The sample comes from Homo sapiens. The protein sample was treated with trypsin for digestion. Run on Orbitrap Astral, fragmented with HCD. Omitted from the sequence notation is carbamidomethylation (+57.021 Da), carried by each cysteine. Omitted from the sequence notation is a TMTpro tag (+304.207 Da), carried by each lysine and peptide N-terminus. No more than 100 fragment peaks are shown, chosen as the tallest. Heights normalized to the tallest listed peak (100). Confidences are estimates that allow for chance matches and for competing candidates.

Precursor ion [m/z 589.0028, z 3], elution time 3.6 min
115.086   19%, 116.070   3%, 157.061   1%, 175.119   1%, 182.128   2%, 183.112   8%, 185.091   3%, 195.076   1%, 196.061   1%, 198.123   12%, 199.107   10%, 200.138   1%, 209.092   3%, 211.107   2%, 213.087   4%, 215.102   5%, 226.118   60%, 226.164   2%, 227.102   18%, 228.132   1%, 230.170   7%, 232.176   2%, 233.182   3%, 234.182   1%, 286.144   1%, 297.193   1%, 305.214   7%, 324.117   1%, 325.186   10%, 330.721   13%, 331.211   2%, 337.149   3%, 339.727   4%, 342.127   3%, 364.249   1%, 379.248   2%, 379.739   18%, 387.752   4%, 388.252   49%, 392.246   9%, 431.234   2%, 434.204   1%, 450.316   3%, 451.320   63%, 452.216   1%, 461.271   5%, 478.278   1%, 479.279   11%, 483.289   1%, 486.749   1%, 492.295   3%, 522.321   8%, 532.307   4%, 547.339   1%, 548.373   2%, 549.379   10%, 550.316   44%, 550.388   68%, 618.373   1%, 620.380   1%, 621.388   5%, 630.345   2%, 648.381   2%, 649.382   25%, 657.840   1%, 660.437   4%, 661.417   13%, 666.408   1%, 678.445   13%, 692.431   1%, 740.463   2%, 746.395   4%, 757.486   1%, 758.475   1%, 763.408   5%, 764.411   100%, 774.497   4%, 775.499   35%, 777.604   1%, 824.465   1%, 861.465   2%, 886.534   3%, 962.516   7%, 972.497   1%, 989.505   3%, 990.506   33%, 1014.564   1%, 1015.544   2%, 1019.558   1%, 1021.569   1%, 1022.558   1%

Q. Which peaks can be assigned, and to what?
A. 451.32 y1, 226.16 y1++, 550.39 y2, 678.45 y3, 339.73 y3++, 775.50 y4, 388.25 y4++, 392.25 b1, 479.28 b2, 550.32 b3, 649.38 b4, 764.41 b5, 861.47 b6, 990.51 b7, 660.44 y3-H2O, 661.42 y3-NH3, 331.21 y3-NH3++, 757.49 y4-H2O, 758.48 y4-NH3, 379.74 y4-NH3++, 886.53 y5-H2O, 492.30 y6-H2O++, 461.27 b2-H2O, 532.31 b3-H2O, 746.40 b5-H2O, 972.50 b7-H2O, 364.25 a1, 522.32 a3, 621.39 a4, 962.52 a7, 185.09 int. DP-CO, 198.12 int. PQ-CO, 199.11 int. PE-CO, 200.14 int. QV-CO, 209.09 int. PE-H2O, 213.09 int. DP, 215.10 int. VD, 226.12 int. PQ, 227.10 int. PE, 228.13 int. QV, 324.12 int. DPE-H2O, 325.19 int. PQV, 342.13 int. DPE, 452.22 int. PEPQ, 305.21 cleaved tag

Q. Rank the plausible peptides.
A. SSAVDPEPQVK [0.99]

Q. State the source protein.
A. Heterochromatin protein 1-binding protein 3 (HP1BP3, Q5SSJ5), residues 248 to 258.

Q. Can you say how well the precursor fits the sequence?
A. Calculation gives m/z 589.0044, hence an error of -2.8 ppm.

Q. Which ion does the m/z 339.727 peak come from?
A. m/z 339.727: y3++, the last 3 residues (QVK), charge 2+.

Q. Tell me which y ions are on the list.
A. y1, y2, y3 and y4.